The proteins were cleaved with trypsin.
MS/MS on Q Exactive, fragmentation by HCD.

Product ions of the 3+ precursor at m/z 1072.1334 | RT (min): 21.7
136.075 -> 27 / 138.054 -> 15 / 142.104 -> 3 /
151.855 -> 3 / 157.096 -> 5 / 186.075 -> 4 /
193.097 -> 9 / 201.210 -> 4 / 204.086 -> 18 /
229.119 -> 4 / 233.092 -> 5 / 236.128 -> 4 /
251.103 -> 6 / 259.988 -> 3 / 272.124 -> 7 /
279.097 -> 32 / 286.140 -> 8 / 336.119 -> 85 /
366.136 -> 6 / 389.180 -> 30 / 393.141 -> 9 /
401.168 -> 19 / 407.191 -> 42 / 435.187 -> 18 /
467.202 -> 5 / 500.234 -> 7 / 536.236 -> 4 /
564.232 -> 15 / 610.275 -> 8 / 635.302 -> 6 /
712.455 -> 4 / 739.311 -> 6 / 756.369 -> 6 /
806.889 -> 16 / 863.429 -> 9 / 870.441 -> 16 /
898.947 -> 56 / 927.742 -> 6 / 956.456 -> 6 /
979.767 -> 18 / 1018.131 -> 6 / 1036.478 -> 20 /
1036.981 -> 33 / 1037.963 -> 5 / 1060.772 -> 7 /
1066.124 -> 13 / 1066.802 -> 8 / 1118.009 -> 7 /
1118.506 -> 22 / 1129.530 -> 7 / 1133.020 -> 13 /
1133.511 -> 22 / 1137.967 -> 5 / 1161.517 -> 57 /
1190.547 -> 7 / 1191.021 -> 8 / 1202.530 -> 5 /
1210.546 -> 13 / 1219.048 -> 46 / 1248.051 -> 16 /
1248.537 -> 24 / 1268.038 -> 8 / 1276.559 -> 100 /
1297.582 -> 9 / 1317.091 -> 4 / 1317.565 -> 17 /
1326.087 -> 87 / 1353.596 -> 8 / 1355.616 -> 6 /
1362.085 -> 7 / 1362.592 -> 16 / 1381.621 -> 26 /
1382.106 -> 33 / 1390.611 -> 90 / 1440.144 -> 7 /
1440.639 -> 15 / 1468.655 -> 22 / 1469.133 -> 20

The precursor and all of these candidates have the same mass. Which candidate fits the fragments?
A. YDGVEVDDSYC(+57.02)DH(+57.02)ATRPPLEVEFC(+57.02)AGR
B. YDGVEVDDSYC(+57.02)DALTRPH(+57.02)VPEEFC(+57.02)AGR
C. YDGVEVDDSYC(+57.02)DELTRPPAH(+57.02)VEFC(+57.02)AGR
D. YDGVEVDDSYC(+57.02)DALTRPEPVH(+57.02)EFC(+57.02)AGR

D, i.e. YDGVEVDDSYC(+57.02)DALTRPEPVH(+57.02)EFC(+57.02)AGR. Matched ions (b and y): 17 for A, 21 for B, 17 for C and 23 for D.

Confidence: strong
Fragment matches: imm(Y) 136.075; internal-GV 157.096; internal-VE 229.119; a2 251.103; internal-DGV 272.124; b2 279.097; internal-GVE 286.140; b3 336.119; internal-DGVE 401.168; a4 407.191; b4 435.187; y7^2 467.202; a5 536.236; b5 564.232; y5 610.275; y6 739.311; y12^2 756.369; y13^2 806.889; y14^2 863.429; y15^2 898.947; y16^2 956.456; y17^2 1036.478; y17^2 isotope 1036.981; precursor-H2O^3 1066.124; y18^2 1118.009; y9 1129.530; y19^2 1161.517; y20^2 1219.048; y21-NH3^2 1268.038; y21^2 1276.559; y22-H2O^2 1317.091; y22-NH3^2 1317.565; y22^2 1326.087; y11 1355.616; y23-H2O^2 1381.621; y23-NH3^2 1382.106; y23^2 1390.611; y24^2 1440.144; y24^2 isotope 1440.639; y25^2 1468.655